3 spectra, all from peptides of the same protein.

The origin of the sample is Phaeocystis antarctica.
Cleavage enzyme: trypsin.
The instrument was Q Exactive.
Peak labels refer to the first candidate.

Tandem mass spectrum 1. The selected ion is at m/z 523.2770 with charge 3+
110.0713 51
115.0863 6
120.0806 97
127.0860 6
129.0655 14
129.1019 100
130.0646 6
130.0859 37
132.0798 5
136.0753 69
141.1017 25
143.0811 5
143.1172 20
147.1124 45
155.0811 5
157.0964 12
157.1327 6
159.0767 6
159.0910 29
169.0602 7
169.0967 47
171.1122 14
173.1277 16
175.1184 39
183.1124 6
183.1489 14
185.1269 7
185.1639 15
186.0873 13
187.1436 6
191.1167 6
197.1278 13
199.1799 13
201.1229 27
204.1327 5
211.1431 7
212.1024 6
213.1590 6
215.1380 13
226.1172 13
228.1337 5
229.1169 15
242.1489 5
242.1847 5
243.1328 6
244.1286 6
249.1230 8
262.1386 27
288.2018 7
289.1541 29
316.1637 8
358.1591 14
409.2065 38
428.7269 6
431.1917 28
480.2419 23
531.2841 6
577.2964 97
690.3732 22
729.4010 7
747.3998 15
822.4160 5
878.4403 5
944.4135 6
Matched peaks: imm(F) = 120.0806, y1-H2O = 129.1019, y1-NH3 = 130.0859, y1 = 147.1124, b2 = 242.1847, y2-H2O = 244.1286, y2 = 262.1386, y5++ = 289.1541, int PAF = 316.1637, y3 = 409.2065, int PAFD = 431.1917, y4 = 480.2419, y5 = 577.2964, y6 = 690.3732, b6 = 747.3998, b7 = 878.4403
Shortlist:
1. IKFEQTMLPAFDK, 99%

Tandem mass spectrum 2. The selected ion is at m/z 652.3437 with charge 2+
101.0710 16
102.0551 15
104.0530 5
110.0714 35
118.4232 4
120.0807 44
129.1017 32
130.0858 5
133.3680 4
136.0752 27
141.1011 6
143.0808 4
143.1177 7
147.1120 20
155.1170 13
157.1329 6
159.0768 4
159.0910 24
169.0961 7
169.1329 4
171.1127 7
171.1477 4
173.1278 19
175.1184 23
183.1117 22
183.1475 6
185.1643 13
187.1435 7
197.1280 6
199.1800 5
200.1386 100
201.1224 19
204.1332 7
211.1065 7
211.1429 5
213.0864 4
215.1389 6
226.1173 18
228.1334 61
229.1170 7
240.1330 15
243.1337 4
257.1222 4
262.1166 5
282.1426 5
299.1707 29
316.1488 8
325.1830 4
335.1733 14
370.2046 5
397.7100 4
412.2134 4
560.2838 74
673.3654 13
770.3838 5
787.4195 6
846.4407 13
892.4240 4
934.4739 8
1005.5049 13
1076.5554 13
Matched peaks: imm(M) = 104.0530, imm(F) = 120.0807, y1-H2O = 129.1017, y1-NH3 = 130.0858, int AA = 143.0808, y1 = 147.1120, int LP-CO = 183.1475, a2 = 200.1386, y2 = 204.1332, b2-NH3 = 211.1065, int LP = 211.1429, int PGA = 226.1173, b2 = 228.1334, int FN = 262.1166, b3-NH3 = 282.1426, b3 = 299.1707, int NLP = 325.1830, y3 = 335.1733, b4 = 370.2046, y6 = 560.2838, y7 = 673.3654, y8-NH3 = 770.3838, y8 = 787.4195, y9 = 934.4739, y10 = 1005.5049, y11 = 1076.5554
Shortlist:
1. NLAAFNLPGAMGK, 99%

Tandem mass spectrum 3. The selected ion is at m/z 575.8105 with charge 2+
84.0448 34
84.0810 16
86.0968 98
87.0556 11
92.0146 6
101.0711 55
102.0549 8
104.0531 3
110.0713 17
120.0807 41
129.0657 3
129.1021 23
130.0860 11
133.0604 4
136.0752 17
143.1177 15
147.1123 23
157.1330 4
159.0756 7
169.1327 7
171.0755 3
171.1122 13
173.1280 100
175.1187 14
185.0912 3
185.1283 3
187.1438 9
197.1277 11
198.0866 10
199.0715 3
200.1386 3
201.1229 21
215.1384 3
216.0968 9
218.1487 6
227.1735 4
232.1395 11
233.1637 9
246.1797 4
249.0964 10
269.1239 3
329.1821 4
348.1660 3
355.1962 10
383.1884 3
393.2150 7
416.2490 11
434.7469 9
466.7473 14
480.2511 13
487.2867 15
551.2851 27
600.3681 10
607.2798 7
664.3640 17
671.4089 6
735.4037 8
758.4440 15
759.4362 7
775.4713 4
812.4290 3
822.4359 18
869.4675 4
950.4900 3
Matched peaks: imm(Q-NH3) = 84.0448, imm(K-NH3) = 84.0810, imm(L/I) = 86.0968, imm(Q) = 101.0711, imm(M) = 104.0531, y1-H2O = 129.1021, y1-NH3 = 130.0860, y1 = 147.1123, int AI-CO = 157.1330, int SA = 159.0756, a2 = 173.1280, int AI = 185.1283, int QS-H2O = 198.0866, b2 = 201.1229, int QS = 216.0968, y2 = 246.1797, b3 = 329.1821, y3 = 393.2150, y4-CH4SO = 416.2490, y9-H2O++ = 466.7473, y4 = 480.2511, y5-CH4SO = 487.2867, y5 = 551.2851, y6-CH4SO = 600.3681, y6 = 664.3640, y7-CH4SO = 671.4089, y7 = 735.4037, y8 = 822.4359, y9 = 950.4900
Shortlist:
1. SLQSAIASM[+15.9949]VK, 99%

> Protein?
Uncharacterized protein (PANT1444_LOCUS3472, A0A7S0E3T2).

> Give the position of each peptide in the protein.
SLQSAIASMVK (30-40), NLAAFNLPGAMGK (191-203), IKFEQTMLPAFDK (207-219).

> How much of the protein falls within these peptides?
Coverage = 37/331 residues = 11%.